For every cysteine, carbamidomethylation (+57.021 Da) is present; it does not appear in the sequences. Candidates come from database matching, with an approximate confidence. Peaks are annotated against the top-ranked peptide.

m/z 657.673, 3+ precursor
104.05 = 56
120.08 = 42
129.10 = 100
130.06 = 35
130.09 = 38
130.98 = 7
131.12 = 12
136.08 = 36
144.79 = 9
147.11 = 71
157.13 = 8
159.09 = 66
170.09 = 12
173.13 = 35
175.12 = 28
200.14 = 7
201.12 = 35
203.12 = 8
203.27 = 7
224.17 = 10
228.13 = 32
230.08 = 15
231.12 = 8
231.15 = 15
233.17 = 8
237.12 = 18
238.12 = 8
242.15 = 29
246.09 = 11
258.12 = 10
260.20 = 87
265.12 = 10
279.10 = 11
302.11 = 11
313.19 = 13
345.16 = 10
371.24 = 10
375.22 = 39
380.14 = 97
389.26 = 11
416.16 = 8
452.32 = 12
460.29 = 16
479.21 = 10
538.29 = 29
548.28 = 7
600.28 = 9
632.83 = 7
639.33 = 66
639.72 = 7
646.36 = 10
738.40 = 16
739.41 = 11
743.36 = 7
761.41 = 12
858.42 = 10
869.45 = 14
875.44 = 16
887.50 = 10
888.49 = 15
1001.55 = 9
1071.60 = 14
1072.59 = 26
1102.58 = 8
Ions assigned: 104.05 = immonium M, 120.08 = immonium F, 129.10 = y1-H2O+, 130.09 = y1-NH3+, 136.08 = immonium Y, 147.11 = y1+, 159.09 = immonium W, 173.13 = int(VT-CO), 200.14 = int(NL-CO), 201.12 = int(VT), 203.12 = int(MV-CO), 224.17 = b2-H2O+, 228.13 = int(NL), 230.08 = int(DN), 231.12 = int(MV), 237.12 = int(TY-CO), 246.09 = int(NM), 258.12 = int(AW), 260.20 = y2+, 265.12 = int(TY), 279.10 = int(YD), 302.11 = int(WD), 345.16 = int(NMV), 371.24 = b3-H2O+, 375.22 = y3+, 380.14 = int(TYD), 389.26 = b3+, 416.16 = int(WDN), 460.29 = b4+, 479.21 = int(VTYD), 538.29 = y4+, 639.33 = y5+, 646.36 = b5+, 738.40 = y6+, 761.41 = b6+, 858.42 = b7-NH3+, 869.45 = y7+, 875.44 = b7+, 1102.58 = b9+
Plausible peptides:
1) KLFAWDNLNMVTYDIK	confident, 99%
Mods: none
Formula: C92H139N21O25S
Monoisotopic mass: 1969.9972 Da
Intensity explained: 77%
Bonds covered: 12 of 15
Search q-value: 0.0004
Protein: Myocilin (MYOC, Q99972)
Organism: Homo sapiens
Observed mass: 1969.997 Da
Residues whose order the peaks leave open: K1-F3, L8-N9

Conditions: Material from Homo sapiens was analysed. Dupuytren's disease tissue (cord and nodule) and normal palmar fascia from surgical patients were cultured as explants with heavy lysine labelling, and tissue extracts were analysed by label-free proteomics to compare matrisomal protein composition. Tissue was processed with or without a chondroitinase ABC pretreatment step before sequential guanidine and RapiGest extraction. Experimental condition: material: normal palmar fascia explant tissue; clinical group: normal (carpal tunnel surgery control). The sample was digested using trypsin. Instrument for these spectra: Q Exactive.